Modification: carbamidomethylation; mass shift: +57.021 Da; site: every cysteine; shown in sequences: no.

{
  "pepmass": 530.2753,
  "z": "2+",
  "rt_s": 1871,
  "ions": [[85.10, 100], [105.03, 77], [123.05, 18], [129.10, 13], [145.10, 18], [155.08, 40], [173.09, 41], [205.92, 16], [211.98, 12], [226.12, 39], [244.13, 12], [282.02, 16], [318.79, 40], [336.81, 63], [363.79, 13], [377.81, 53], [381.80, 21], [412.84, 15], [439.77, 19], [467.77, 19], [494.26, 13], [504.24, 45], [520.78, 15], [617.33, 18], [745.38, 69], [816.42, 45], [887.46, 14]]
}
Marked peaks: 504.24 (y5); 617.33 (y6); 745.38 (y8); 816.42 (y9); 887.46 (y10); 173.09 (b2); 244.13 (b3); 129.10 (y1-H2O); 155.08 (b2-H2O); 226.12 (b3-H2O); 145.10 (a2)
Leading candidate: ATAAGALGGENK (confidence 0.90)
Formula: C43H74N14O17
Precursor mass error: +0.4 ppm
Bonds covered: 5 of 11
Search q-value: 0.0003
Protein match: Uncharacterized protein (Tc00.1047053506519.120, Q4DFE8)
Species: Trypanosoma cruzi

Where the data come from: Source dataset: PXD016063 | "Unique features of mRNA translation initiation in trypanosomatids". The study's record names Leishmania tarentolae and Trypanosoma cruzi strain CL Brener. Proteolysis was carried out with trypsin. Mass spectrometer: Q Exactive.